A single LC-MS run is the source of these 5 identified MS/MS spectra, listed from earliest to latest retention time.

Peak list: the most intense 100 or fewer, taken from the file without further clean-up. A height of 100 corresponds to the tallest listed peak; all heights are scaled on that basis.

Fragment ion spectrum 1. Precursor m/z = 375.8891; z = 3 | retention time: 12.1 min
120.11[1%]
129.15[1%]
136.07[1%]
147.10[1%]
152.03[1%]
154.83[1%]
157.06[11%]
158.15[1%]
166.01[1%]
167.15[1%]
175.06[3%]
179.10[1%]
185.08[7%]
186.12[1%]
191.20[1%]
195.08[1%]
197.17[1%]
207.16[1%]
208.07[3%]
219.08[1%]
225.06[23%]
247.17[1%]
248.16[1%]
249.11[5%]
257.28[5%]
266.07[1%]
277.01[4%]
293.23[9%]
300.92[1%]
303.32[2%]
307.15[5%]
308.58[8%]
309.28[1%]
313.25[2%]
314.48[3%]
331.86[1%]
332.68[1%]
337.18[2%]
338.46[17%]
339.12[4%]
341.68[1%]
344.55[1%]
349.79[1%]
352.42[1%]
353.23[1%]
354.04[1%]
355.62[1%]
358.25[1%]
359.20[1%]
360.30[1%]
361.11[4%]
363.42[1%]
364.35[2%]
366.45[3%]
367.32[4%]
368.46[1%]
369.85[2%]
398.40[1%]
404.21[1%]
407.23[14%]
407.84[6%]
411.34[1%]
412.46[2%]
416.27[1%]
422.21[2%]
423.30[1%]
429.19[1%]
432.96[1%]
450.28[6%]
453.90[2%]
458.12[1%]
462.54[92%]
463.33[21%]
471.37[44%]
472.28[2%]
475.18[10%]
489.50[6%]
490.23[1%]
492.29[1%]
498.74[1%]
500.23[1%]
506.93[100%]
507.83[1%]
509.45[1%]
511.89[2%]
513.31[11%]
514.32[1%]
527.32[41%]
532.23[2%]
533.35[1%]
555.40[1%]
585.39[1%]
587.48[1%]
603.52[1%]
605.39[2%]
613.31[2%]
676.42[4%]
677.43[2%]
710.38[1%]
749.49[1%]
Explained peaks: {"175.06": "y1", "303.32": "y2", "513.31": "y4", "257.28": "y4++", "676.42": "y5", "407.23": "y6++", "471.37": "y7++", "506.93": "y8++", "185.08": "b2", "313.25": "b3", "450.28": "b4", "307.15": "b5++", "157.06": "a2 or y1-H2O", "338.46": "y8+++ or y5++", "514.32": "y4 iso1", "677.43": "y5 iso1"}
Candidates, best first:
1. LAQHYPLKR - 99%
PTMs: none
Protein: Serine aminopeptidase S33 domain-containing protein (NWMN_0422, A0A0H3K6C1)
Residues: 103-111

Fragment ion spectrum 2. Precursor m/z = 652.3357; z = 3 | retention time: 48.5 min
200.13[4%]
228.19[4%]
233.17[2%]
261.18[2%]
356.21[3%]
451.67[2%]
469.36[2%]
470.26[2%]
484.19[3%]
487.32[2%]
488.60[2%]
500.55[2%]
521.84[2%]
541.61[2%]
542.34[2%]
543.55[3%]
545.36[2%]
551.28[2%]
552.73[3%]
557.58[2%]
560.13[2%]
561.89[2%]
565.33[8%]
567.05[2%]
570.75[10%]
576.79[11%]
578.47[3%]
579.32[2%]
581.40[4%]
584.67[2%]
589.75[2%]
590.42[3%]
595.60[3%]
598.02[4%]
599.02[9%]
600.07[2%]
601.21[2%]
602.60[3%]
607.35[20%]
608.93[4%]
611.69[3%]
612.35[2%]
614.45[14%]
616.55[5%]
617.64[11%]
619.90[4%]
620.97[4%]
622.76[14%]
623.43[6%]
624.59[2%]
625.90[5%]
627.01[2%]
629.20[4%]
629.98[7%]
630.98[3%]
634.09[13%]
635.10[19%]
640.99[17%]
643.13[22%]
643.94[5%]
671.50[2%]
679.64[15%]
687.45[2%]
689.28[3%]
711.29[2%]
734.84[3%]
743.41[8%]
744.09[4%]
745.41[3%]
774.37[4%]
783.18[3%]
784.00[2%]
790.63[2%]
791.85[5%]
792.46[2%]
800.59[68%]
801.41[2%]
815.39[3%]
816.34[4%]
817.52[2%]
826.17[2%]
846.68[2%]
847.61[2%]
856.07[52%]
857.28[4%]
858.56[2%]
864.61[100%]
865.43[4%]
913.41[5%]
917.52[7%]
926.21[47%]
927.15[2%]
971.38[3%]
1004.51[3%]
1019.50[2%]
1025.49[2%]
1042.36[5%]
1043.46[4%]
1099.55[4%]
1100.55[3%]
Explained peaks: {"774.37": "y6", "565.33": "y9++", "622.76": "y10++", "679.64": "y11++", "743.41": "y12++", "800.59": "y13++", "864.61": "y14++", "576.79": "y14+++", "228.19": "b2", "356.21": "b3", "570.75": "y14-H2O+++", "200.13": "a2"}
Candidates, best first:
1. NLQNQIDNLKQQEQNK - 99%
PTMs: none
Protein: Uncharacterized protein (NWMN_2332, A0A0H3KAC7)
Residues: 142-157

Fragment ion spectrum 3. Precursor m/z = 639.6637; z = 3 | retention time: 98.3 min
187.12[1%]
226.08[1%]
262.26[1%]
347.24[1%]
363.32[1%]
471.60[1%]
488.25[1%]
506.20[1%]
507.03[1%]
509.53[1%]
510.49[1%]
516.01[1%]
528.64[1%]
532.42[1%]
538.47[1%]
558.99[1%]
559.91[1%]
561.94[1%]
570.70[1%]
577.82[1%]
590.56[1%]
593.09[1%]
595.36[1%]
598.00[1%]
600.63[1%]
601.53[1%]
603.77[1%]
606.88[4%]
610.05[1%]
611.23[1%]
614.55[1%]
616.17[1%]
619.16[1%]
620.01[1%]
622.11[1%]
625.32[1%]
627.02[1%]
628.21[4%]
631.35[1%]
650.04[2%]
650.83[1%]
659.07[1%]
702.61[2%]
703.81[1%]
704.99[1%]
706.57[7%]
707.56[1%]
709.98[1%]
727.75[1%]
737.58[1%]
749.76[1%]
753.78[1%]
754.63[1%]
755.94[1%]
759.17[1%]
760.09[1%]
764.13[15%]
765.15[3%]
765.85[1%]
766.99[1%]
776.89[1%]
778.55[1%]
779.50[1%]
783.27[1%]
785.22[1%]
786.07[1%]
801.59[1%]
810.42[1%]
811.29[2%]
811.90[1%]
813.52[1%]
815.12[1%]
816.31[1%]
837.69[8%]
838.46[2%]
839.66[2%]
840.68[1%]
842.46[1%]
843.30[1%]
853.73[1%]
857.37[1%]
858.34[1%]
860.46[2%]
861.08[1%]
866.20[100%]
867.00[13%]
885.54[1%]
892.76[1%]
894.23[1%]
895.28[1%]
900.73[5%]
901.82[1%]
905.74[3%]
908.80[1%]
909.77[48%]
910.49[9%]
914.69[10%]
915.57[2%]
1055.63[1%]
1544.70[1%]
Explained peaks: {"650.04": "y11++", "706.57": "y12++", "764.13": "y13++", "837.69": "y14++", "866.20": "y15++", "909.77": "y16++", "606.88": "y16+++", "900.73": "y16-H2O++"}
Candidates, best first:
1. VSGFDLNENYFVSGLKK - 90%
PTMs: none
Protein: Phosphoribosylamine--glycine ligase (purD, P65895)
Residues: 344-360

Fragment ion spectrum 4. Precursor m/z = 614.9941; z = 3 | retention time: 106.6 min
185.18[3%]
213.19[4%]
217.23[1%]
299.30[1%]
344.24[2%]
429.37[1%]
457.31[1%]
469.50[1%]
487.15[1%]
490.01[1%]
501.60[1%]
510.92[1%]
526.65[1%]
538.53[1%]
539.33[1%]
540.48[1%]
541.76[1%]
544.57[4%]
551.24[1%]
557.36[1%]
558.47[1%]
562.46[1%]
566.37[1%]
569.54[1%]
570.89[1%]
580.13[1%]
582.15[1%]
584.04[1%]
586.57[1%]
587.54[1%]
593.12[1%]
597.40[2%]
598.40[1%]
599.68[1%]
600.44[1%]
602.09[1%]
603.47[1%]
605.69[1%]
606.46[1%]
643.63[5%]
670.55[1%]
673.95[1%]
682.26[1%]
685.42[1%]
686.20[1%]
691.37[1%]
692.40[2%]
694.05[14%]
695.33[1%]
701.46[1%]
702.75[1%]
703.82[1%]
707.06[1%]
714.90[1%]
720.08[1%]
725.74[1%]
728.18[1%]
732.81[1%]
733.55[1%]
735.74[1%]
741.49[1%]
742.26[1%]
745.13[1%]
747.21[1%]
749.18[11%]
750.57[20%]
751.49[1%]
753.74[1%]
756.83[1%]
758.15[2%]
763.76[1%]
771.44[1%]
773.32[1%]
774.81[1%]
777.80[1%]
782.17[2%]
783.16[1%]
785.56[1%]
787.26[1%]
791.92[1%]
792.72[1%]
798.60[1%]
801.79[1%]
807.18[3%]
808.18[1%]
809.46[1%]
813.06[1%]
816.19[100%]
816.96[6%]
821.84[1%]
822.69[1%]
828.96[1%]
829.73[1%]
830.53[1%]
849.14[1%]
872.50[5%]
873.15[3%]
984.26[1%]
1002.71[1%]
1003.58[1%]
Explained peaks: {"643.63": "y10++", "694.05": "y11++", "750.57": "y12++", "816.19": "y13++", "544.57": "y13+++", "872.50": "y14++", "213.19": "b2", "807.18": "y13-H2O++", "185.18": "a2"}
Candidates, best first:
1. VLMLTSFIEDKEVYR - 90%
PTMs: none
Protein: Response regulator protein VraR (vraR, Q7A2Q1)
Residues: 79-93

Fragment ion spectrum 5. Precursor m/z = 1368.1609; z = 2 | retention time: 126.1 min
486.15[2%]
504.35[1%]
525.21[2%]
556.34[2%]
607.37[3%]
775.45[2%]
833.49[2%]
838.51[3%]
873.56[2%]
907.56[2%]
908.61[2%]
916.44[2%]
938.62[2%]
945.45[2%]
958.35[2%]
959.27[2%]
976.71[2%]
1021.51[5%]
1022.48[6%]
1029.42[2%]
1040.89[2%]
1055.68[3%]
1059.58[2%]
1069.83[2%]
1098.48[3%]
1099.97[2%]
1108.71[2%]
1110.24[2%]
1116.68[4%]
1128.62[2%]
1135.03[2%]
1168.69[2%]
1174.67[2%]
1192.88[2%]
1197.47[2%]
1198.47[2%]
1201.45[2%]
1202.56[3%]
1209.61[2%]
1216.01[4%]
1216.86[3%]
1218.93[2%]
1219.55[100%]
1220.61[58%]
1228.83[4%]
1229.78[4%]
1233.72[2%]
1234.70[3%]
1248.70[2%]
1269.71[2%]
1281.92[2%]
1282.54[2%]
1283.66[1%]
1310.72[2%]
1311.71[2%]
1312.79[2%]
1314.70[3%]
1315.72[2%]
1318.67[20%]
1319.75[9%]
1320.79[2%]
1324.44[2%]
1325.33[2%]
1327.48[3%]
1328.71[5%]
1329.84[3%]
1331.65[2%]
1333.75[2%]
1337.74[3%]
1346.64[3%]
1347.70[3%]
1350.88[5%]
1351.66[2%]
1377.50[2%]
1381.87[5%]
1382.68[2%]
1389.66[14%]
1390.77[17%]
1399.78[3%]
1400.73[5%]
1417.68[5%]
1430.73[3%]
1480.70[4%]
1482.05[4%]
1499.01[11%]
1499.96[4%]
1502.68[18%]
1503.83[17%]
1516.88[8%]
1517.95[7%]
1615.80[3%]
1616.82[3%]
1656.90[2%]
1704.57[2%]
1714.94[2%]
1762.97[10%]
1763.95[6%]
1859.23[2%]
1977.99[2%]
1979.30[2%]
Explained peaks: {"1021.51": "y8", "1219.55": "y10", "1318.67": "y11", "1389.66": "y12", "1502.68": "y13", "1615.80": "y14", "1762.97": "y15", "1346.64": "b13", "1417.68": "b14", "1516.88": "b15", "1714.94": "b17", "1202.56": "y10-NH3", "1328.71": "b13-H2O", "1399.78": "b14-H2O", "1400.73": "b14-NH3", "1499.01": "b15-H2O", "1220.61": "y10 iso1", "1319.75": "y11 iso1", "1329.84": "b13-H2O iso1", "1347.70": "b13 iso1", "1499.96": "b15-H2O iso1", "1503.83": "y13 iso1", "1517.95": "b15 iso1", "1616.82": "y14 iso1", "1763.95": "y15 iso1"}
Candidates, best first:
1. VSTTPDASDVFIIAVPTPNNDDQYR - 90%
PTMs: none
Protein: Capsular polysaccharide biosynthesis protein CapO (capO, A0A0H3K6C8)
Residues: 66-90

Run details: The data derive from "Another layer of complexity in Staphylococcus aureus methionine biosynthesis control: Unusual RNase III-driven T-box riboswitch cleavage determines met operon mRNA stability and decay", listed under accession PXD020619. Biological source: Staphylococcus aureus subsp. aureus str. Newman. The enzyme used for digestion was trypsin. Ions fragmented via CID. The fragment scans are low resolution (about ±0.5 m/z).